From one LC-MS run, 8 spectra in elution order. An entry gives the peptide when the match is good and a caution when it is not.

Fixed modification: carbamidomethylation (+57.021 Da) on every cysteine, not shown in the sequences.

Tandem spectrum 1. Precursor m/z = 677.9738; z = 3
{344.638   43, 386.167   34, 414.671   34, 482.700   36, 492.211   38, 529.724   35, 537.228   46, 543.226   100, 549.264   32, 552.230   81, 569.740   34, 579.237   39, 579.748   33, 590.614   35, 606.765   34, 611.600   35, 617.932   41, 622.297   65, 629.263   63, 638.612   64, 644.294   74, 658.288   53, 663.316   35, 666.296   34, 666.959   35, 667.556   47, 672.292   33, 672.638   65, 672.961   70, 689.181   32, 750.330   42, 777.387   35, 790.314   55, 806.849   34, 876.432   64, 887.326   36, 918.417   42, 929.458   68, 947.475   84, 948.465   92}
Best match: unidentified

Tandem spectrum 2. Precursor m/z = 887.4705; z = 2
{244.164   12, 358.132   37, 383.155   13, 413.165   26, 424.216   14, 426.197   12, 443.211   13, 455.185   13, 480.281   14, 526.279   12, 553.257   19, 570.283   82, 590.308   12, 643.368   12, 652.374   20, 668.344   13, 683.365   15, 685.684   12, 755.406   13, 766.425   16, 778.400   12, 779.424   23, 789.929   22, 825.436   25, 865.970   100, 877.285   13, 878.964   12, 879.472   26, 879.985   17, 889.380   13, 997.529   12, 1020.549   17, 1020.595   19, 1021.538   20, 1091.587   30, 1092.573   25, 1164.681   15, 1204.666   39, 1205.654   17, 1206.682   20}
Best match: DGANIVIAAK[Carbamyl]TAQPHPK [0.40]
Assignments:
y2: 244.164
b4: 358.132
b6-NH3: 553.257
b6: 570.283
y12-H2O^2: 643.368
y12^2: 652.374
b7: 683.365
b9: 825.436
precursor-NH3^2: 878.964
y9: 1020.549
y10: 1091.587
y11: 1204.666

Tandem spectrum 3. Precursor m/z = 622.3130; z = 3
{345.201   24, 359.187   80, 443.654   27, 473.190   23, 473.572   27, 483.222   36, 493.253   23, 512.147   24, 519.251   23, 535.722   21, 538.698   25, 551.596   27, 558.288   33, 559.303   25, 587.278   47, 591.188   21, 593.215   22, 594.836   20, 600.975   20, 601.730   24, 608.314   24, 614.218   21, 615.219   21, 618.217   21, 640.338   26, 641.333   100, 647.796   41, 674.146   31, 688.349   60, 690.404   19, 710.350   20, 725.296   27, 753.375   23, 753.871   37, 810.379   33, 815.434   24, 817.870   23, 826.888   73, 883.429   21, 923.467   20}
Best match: VLM[Oxidation]SHLGRPDGVPMPDK [0.90]
Termini: one end was not made by the enzyme
Assignments:
y3: 359.187
y15^3: 551.596
y5: 587.278
precursor-CH4SO^3: 600.975
b13^2: 688.349
y14^2: 753.375
b14^2: 753.871
y15^2: 826.888
y16^2: 883.429

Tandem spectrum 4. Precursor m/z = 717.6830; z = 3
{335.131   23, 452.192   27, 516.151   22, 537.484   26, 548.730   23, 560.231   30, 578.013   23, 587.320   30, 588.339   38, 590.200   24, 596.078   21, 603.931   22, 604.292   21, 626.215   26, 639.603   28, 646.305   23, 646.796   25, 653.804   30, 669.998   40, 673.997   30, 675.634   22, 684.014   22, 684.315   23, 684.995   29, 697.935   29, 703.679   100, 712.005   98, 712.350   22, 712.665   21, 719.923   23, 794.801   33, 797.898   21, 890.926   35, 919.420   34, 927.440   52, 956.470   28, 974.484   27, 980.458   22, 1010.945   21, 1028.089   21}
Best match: no reliable match

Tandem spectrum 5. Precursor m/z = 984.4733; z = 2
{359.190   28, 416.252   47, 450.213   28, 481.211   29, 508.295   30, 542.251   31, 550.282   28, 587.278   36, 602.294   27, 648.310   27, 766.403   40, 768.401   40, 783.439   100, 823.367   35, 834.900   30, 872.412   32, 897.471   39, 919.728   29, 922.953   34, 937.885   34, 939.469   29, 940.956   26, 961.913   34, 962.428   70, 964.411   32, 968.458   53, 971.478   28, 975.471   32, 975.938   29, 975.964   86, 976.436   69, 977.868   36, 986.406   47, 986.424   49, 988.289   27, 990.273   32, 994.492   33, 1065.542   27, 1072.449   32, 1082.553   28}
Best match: [Glu->pyro-Glu]-EILSVDCSANNPAQAQLR [0.30]
Assignments:
y7: 783.439
y16^2: 872.412
precursor-H2O^2: 975.471
precursor-NH3^2: 975.964
y9-NH3: 994.492
y10-NH3: 1065.542
y10: 1082.553

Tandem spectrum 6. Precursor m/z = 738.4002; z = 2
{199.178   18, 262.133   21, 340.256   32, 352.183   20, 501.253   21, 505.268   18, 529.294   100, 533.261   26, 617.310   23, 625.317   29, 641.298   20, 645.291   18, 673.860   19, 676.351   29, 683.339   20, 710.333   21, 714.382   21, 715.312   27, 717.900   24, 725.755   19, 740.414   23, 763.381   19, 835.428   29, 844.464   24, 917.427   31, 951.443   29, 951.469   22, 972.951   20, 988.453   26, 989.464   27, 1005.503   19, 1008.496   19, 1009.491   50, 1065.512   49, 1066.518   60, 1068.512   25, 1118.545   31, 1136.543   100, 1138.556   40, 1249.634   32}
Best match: IILAGGSTSFPGLDK [0.90]
Termini: one end was not made by the enzyme
Assignments:
a2: 199.178
b3: 340.256
y5: 529.294
y11^2: 533.261
y13^2: 625.317
y6: 676.351
y9: 951.469
y10: 1008.496
y11: 1065.512
y11 M+1: 1066.518
y12-H2O: 1118.545
y12: 1136.543
y13: 1249.634

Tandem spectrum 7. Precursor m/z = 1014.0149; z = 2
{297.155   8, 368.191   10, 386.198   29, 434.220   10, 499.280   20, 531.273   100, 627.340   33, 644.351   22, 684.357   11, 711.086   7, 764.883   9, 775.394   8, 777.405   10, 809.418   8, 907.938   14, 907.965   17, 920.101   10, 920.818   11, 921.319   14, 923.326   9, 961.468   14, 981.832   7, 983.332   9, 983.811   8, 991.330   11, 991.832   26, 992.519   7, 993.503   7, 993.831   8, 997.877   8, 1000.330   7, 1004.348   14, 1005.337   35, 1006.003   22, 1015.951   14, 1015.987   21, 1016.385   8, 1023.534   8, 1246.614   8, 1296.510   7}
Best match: NVTAIQGPGGK[Carbamyl]WMIPSEAK [0.90]
Assignments:
b3-H2O: 297.155
b4-H2O: 368.191
b4: 386.198
y4: 434.220
b5: 499.280
y5: 531.273
b6: 627.340
y6: 644.351
b7: 684.357
y14^2: 764.883
y7: 775.394
y8: 961.468
y11: 1246.614

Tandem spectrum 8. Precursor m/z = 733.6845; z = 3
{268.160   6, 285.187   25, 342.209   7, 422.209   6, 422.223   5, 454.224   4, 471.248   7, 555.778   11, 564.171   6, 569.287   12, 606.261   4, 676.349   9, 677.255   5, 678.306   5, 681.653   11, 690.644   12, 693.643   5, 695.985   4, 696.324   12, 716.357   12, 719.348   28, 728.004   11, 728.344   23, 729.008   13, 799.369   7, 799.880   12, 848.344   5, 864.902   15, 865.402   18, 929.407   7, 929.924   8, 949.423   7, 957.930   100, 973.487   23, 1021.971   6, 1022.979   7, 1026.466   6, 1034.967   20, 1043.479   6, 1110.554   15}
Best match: LK[Carbamyl]GEMMDLQHGSLFFSTSK [0.90]
Assignments:
b2-NH3: 268.160
b2: 285.187
b3: 342.209
y4: 422.223
b4-NH3: 454.224
b4: 471.248
y10^2: 555.778
y5: 569.287
y12^2: 676.349
y18^3: 695.985
y6: 716.357
precursor-NH3^3: 728.004
precursor-NH3^3 M+1: 728.344
y14^2: 799.369
b7: 848.344
y15^2: 864.902
y15^2 M+1: 865.402
y16^2: 929.407
y17-NH3^2: 949.423
y17^2: 957.930
y9: 973.487
y18-NH3^2: 1034.967
y18^2: 1043.479
y10: 1110.554

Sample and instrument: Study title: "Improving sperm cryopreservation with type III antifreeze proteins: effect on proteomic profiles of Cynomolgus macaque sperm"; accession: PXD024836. Conditions of this sample: organism: Macaca fascicularis; material: sperm. Digested with trypsin. Acquisition instrument: timsTOF Pro.